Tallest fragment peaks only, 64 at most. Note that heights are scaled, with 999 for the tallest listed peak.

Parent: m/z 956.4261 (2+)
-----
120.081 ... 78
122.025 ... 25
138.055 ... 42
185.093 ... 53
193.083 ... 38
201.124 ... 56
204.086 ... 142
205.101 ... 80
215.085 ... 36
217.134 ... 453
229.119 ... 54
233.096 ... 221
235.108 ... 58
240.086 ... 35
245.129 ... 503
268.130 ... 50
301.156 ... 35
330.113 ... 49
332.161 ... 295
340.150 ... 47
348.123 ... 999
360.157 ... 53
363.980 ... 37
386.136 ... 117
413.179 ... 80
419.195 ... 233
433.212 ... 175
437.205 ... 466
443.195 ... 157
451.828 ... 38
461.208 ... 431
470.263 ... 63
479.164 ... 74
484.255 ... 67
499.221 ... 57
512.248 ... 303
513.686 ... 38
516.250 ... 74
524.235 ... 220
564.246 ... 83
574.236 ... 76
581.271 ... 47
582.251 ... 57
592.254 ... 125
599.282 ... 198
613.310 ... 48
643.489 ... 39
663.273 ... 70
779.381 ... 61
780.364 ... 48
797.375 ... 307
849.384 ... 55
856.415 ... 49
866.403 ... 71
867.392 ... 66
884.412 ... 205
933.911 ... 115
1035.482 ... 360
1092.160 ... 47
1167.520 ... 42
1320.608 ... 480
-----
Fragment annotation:
m/z 348.123: b(3)
m/z 245.129: int(PF)
m/z 1320.608: y(13)
m/z 437.205: y(4)
m/z 217.134: int(PF-CO)
m/z 461.208: b(4)
m/z 1035.482: y(10)
m/z 512.248: int(PNSNV)
m/z 332.161: int(SPF)
m/z 419.195: y(4)-H2O
m/z 233.096: b(2)
m/z 524.235: y(5)
m/z 599.282: int(PNSNVS)
m/z 433.212: a(4)
m/z 443.195: b(4)-H2O
m/z 592.254: b(5)
m/z 413.179: int(PNSN)
m/z 205.101: a(2)
m/z 120.081: imm(F)
m/z 574.236: b(5)-H2O
m/z 235.108: int(FS)
m/z 201.124: int(DL-CO)
m/z 229.119: int(DL)
m/z 360.157: int(MDL)
m/z 185.093: int(PS)
m/z 330.113: b(3)-H2O
m/z 340.150: y(3)
m/z 193.083: y(2)
m/z 215.085: b(2)-H2O
Likeliest peptide: TMDLMPSTPNSNVSPFSS
Confidence: 99%
Mods: none
Formula: C80H126N20O30S2
Theoretical neutral mass: 1910.8390 Da
Explained intensity: 73%
Bond coverage: 9 of 17

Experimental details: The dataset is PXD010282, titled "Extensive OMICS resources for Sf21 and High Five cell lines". Species listed for the study: Spodoptera frugiperda and Trichoplusia ni. The protease here was trypsin. Note that fragments of known charge are reported as if singly charged.